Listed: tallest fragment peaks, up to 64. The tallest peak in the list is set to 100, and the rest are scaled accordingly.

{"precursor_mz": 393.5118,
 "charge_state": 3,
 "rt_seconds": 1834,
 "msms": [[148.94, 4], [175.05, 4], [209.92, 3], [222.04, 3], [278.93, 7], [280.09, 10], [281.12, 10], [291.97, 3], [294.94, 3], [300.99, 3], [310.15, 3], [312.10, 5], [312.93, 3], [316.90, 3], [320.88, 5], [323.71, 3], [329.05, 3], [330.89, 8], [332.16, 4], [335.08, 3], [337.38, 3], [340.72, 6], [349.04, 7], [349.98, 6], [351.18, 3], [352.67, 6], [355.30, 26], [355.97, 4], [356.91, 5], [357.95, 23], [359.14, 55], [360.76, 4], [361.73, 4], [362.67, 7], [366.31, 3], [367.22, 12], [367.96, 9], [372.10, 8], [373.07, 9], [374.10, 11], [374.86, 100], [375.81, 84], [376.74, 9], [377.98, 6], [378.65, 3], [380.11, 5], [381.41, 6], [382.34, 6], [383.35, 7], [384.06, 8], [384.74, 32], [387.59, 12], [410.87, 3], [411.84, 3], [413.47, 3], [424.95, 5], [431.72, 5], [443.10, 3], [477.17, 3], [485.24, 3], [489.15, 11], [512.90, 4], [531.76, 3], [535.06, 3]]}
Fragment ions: 312.10 = y2, 489.15 = y7++, 355.30 = y8+++, 387.59 = prec-H2O+++
Sequences that fit:
1. DSKFEEMHR	0.90
Formula: C49H75N15O17S
Calculated mass: 1177.5186 Da
Matched intensity: 9%
Bonds covered: 3 of 8
Neutral mass: 1177.514 Da

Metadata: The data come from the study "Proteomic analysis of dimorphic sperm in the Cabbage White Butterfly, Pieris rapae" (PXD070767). Species: Pieris rapae rapae. Sample conditions: health: wild-caught adult male. The digesting enzyme was trypsin. Instrument used: Orbitrap Fusion Lumos. Fragmentation used: CID. Low-resolution MS/MS; allow 0.5 m/z on fragment masses.